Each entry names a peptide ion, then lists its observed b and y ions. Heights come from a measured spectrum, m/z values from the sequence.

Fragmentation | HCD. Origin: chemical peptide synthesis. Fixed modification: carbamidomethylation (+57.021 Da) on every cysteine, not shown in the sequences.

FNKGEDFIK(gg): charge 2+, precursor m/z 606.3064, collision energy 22
261.156	100	y1
262.119	9	b2
374.240	24	y2
390.214	5	b3
521.308	16	y3
532.772	4	y8^2+
576.278	12	b5
636.335	7	y4
691.305	14	b6
822.399	10	y6
838.373	18	b7
950.494	12	y7
951.457	77	b8
1064.537	2	y8

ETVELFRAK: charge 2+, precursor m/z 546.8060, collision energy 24
147.113	9	y1
218.150	10	y2
231.098	26	b2
330.166	10	b3
374.251	18	y3
382.227	7	y6^2+
431.761	63	y7^2+
459.209	17	b4
482.285	35	y8^2+
521.319	66	y4
572.293	8	b5
634.404	65	y5
763.446	100	y6
862.515	59	y7
875.462	12	b7
946.499	13	b8

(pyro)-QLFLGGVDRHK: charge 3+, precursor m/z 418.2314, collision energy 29
147.113	9	y1
225.123	5	b2
278.154	8	y4^2+
284.172	3	y2
327.688	6	y5^2+
356.198	10	y6^2+
372.192	11	b3
384.709	100	y7^2+
440.273	5	y3
441.251	44	y8^2+
514.785	12	y9^2+
555.300	27	y4
654.368	3	y5
711.390	3	y6
768.411	17	y7

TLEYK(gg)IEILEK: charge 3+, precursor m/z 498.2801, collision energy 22
147.113	6	y1
215.139	44	b2
251.665	2	y4^2+
276.155	9	y2
316.187	2	y5^2+
344.182	11	b3
372.729	5	y6^2+
375.195	12	b5^2+
389.239	16	y3
431.737	7	b6^2+
493.798	12	y7^2+
496.258	9	b7^2+
502.324	27	y4
507.245	5	b4
552.800	2	b8^2+
575.329	28	y8^2+
631.366	100	y5
639.851	78	y9^2+
696.393	15	y10^2+
744.450	29	y6
749.383	11	b5
862.467	5	b6
986.588	3	y7
991.509	4	b7
1104.594	1	b8

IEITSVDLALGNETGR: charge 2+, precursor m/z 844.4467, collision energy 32
175.119	7	y1
232.140	6	y2
243.134	100	b2
333.188	10	y3
356.218	17	b3
457.266	9	b4
462.231	5	y4
544.298	2	b5
576.274	9	y5
633.295	69	y6
643.366	2	b6
746.379	52	y7
758.393	6	b7
817.416	56	y8
930.500	44	y9
942.514	2	b9
1045.527	84	y10
1144.596	31	y11
1231.628	46	y12
1332.675	50	y13
1445.759	15	y14
1574.802	2	y15

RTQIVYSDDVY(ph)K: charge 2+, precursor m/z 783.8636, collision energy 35
147.113	23	y1
386.215	3	b3
390.142	75	y2
489.211	16	y3
499.299	5	b4
598.367	27	b5
604.238	6	y4
761.430	18	b6
963.489	22	b8
969.360	5	y7
1078.516	100	b9
1177.585	20	b10

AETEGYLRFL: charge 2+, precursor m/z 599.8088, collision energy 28
132.102	3	y1
201.087	59	b2
279.170	10	y2
302.135	17	b3
431.177	3	b4
435.271	24	y3
449.245	1	y7^2+
460.727	3	b8^2+
488.199	1	b5
499.769	12	y8^2+
548.355	33	y4
651.262	2	b6
711.419	18	y5
768.440	100	y6
897.483	33	y7
920.447	7	b8
998.531	52	y8
1067.516	1	b9
1127.573	1	y9

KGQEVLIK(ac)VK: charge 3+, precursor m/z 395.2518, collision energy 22
147.113	24	y1
246.181	27	y2
265.189	13	y4^2+
328.192	82	b6^2+
384.734	17	b7^2+
416.287	87	y3
469.787	62	b8^2+
519.321	5	b9^2+
528.327	3	y9^2+
529.371	100	y4
655.377	41	b6
768.461	15	b7
938.567	5	b8

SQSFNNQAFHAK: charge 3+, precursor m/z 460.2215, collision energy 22
147.113	2	y1
216.098	26	b2
218.150	3	y2
303.130	2	b3
355.209	3	y3
408.212	2	y7^2+
465.233	8	y8^2+
502.277	9	y4
538.767	10	y9^2+
564.241	2	b5
573.314	16	y5
582.283	100	y10^2+
646.313	2	y11^2+
701.373	2	y6
815.416	2	y7
929.459	3	y8

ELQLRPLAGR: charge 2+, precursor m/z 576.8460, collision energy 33
175.119	40	y1
371.193	20	b3
512.325	90	y9^2+
513.314	100	y5
640.378	20	b5
978.573	20	b9

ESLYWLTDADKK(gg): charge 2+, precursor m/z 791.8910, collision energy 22
217.082	1	b2
261.156	5	y1
330.166	9	b3
389.251	4	y2
493.229	8	b4
504.278	3	y3
545.780	1	y8^2+
575.315	6	y4
627.312	6	y9^2+
679.309	9	b5
683.854	5	y10^2+
690.342	9	y5
727.370	2	y11^2+
791.389	57	y6
792.393	100	b6
893.440	2	b7
904.473	28	y7
1008.467	2	b8
1090.553	27	y8
1194.531	1	b10
1253.616	8	y9
1322.626	2	b11

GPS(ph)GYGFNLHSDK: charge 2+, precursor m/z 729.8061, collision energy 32
147.113	10	y1
155.081	13	b2
262.140	12	y2
322.080	14	b3
349.172	41	y3
379.101	1	b4
459.227	6	y8^2+
486.231	40	y4
540.759	5	y9^2+
542.165	2	b5
569.270	18	y10^2+
599.315	15	y5
713.358	22	y6
860.426	16	y7
917.448	100	y8
973.382	2	b9
1080.511	22	y9
1110.440	2	b10
1137.532	59	y10
1304.531	4	y11